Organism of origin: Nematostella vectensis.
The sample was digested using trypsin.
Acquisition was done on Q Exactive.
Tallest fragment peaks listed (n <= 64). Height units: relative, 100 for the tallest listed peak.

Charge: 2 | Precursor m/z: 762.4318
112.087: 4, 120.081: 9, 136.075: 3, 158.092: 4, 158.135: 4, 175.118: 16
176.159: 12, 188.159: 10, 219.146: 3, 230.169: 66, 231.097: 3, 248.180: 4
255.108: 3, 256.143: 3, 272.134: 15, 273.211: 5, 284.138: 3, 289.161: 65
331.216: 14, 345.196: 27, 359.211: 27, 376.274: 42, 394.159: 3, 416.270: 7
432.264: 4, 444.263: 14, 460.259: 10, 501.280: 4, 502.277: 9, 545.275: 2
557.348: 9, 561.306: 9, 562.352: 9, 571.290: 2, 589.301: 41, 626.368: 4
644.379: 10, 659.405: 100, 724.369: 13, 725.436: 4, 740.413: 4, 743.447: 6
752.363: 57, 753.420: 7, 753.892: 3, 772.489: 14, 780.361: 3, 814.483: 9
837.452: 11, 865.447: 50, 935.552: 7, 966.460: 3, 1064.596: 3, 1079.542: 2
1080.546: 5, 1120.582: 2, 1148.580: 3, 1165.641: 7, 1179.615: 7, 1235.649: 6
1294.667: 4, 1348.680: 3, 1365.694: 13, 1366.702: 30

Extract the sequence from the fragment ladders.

Precursor: m/z 762.4318; charge: 2+; neutral mass: 1522.849 Da.

y ladder from the C-terminus, baseline water + proton = 19.018:
y1 376.274: +357.256 = K(+229.16)
y2 562.352: +186.078 = W
y3 659.405: +97.053 = P
y4 772.489: +113.084 = L/I
y5 935.552: +163.063 = Y
y6 1064.596: +129.044 = E
y7 1165.641: +101.045 = T
Last y -> MH+ (whole peptide): 358.22 = E with the terminal +229.16

We read the b series from the N-terminus, starting from a proton (1.007):
b1 359.211: +358.204 = E with the terminal +229.16
b2 460.259: +101.048 = T
b3 589.301: +129.042 = E
b4 752.363: +163.062 = Y
b5 865.447: +113.084 = L/I
b7 1148.580: +283.133 = possibly P + W (order not shown)
Beyond the last b ion, up to the whole peptide (MH+, less water): 357.27 = K(+229.16)

Peptide matched to the spectrum: (+229.16)-ETEYLPWK(+229.16), computed mass 1522.844 Da. The steps do not tell L from I, so the letters chosen there are not shown by the ladders.

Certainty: confident, 99%
Annotated peaks: 376.274 [y1 +K(+229.16)], 562.352 [y2 +W], 659.405 [y3 +P], 772.489 [y4 +L], 935.552 [y5 +Y], 1064.596 [y6 +E], 1165.641 [y7 +T], 359.211 [b1 +(+229.16)-E], 460.259 [b2 +T], 589.301 [b3 +E], 752.363 [b4 +Y], 865.447 [b5 +L], 1148.580 [b7 +PW], 571.290 [b3-H2O], 331.216 [a1], 432.264 [a2], 561.306 [a3], 724.369 [a4], 837.452 [a5], 1120.582 [a7], 753.420 [parent-H2O²⁺], 231.097 [int(TE)], 256.143 [int(PW-CO)], 284.138 [int(PW)], 394.159 [int(TEY)], 136.075 [Imm-Y], 230.169 [cleaved tag]